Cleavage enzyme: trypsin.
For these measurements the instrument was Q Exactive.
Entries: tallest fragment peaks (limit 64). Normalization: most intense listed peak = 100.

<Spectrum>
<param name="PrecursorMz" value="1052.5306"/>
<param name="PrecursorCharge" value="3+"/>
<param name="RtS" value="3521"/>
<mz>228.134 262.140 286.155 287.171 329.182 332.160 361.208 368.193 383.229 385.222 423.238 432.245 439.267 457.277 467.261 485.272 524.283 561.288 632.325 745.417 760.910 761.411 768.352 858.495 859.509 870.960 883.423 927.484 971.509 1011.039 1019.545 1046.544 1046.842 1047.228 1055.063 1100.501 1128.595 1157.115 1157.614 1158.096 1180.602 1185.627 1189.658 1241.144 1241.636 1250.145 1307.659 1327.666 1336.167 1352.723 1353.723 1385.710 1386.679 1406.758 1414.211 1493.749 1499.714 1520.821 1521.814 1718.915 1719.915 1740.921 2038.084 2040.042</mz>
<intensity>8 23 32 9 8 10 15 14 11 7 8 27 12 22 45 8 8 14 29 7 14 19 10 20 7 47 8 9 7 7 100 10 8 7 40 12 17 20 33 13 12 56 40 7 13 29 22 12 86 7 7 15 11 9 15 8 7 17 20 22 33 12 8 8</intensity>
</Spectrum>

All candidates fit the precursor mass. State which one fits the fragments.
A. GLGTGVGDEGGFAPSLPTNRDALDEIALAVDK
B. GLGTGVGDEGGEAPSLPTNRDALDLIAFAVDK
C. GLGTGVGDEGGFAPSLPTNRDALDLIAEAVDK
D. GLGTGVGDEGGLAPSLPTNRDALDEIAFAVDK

C, peptide GLGTGVGDEGGFAPSLPTNRDALDLIAEAVDK.

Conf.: 0.99
Peak annotations: 228.134 = b3, 262.140 = y2, 329.182 = b4, 361.208 = y3, 368.193 = b5-18, 432.245 = y4, 457.277 = a6, 467.261 = b6-18, 485.272 = b6, 524.283 = b7-18, 561.288 = y5, 632.325 = y6, 745.417 = y7, 768.352 = b9-18, 858.495 = y8, 870.960 = y16^2+, 1011.039 = y19-17^2+, 1019.545 = y19^2+, 1055.063 = y20^2+, 1100.501 = b13-18, 1128.595 = y21^2+, 1157.115 = y22^2+, 1157.614 = y22^2+ 13C, 1185.627 = y23^2+, 1241.144 = y24-18^2+, 1241.636 = y24-17^2+, 1250.145 = y24^2+, 1307.659 = y25^2+, 1336.167 = y26^2+, 1385.710 = y27^2+, 1414.211 = y28^2+, 1740.921 = y16, 2038.084 = y19